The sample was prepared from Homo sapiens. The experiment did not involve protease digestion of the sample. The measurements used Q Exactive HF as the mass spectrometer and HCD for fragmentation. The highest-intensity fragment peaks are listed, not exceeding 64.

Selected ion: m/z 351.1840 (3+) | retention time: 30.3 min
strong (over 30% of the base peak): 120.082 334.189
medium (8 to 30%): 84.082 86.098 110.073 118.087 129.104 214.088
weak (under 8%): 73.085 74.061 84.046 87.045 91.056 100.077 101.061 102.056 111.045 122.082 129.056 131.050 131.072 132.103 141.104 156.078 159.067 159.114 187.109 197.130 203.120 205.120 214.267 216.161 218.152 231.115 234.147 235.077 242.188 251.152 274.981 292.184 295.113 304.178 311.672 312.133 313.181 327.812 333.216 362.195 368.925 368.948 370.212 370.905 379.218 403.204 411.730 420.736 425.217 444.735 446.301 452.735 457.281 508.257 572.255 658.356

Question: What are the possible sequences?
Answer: FM[+15.9949]SSHIKSV
Posterior probability: 0.99
Alternative assignments: none found

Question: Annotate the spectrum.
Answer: 118.087 [y1] | 205.120 [y2] | 333.216 [y3] | 446.301 [y4] | 292.184 [y5++] | 379.218 [y7++] | 452.735 [y8++] | 295.113 [b2] | 100.077 [y1-H2O] | 187.109 [y2-H2O] | 370.212 [y7-H2O++] | 420.736 [y8-CH4SO++] | 231.115 [b2-CH4SO] | 312.133 [SSH internal] | 425.217 [SSHI internal] | 84.082 [K-NH3 immonium] | 86.098 [L/I immonium] | 110.073 [H immonium] | 120.082 [F immonium]

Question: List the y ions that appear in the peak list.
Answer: y1, y2, y3, y4, y5, y7 and y8.

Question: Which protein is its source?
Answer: Transcriptional regulator Kaiso (ZBTB33, Q86T24), residues 564 to 572.

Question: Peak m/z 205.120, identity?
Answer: The ion y2 gives the peak at m/z 205.120; it corresponds to the last 2 residues (SV), charge 1+.

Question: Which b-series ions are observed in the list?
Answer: b2.